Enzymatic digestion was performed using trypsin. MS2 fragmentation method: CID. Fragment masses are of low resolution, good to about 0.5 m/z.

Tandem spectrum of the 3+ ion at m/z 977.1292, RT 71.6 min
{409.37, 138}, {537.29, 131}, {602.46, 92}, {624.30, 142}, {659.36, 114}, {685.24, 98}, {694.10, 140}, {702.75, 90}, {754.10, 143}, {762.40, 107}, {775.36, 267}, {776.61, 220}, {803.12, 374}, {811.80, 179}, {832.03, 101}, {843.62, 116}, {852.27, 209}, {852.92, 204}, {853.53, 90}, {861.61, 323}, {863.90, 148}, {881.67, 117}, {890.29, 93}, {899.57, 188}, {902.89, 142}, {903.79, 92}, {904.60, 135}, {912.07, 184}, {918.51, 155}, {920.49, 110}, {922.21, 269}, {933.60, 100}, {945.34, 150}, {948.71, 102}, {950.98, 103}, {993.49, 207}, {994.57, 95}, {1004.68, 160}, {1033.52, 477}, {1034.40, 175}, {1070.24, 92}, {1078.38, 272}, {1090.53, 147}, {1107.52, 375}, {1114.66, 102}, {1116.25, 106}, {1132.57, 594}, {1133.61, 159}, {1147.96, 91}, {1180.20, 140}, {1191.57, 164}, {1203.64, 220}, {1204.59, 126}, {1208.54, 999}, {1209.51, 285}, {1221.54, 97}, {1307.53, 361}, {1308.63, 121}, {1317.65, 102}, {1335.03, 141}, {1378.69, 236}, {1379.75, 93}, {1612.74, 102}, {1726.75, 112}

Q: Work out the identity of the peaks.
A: 409.37 [y3], 537.29 [y4], 602.46 [b11^2], 624.30 [y5], 659.36 [b6-18 or b12^2], 694.10 [b13-18^2], 702.75 [b13^2], 775.36 [y6], 803.12 [b15-18^2], 811.80 [b15^2], 861.61 [b16^2], 863.90 [y15^2], 899.57 [y16^2], 904.60 [b8], 912.07 [b17^2], 993.49 [y8], 994.57 [y8 M+1], 1004.68 [b19^2 or y18-18^2], 1033.52 [b9], 1034.40 [b9 M+1], 1070.24 [y19^2], 1078.38 [b20^2], 1107.52 [y9], 1114.66 [b10-18], 1132.57 [b10], 1133.61 [b10 M+1], 1203.64 [b11], 1204.59 [b11 M+1], 1208.54 [y10], 1209.51 [y10 M+1], 1307.53 [y11], 1308.63 [y11 M+1], 1317.65 [b12], 1612.74 [y14], 1726.75 [y15]

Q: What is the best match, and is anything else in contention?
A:
1. LTPHIDNLEVANSFAVTNAFC(+47.98)SQFSR (confidence 90%)

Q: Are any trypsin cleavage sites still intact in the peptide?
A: There are none.

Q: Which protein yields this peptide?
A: Glutamate receptor 2 (Gria2, P23819, Mus musculus), residues 58 to 83; it is shared, with other genes numbering 1.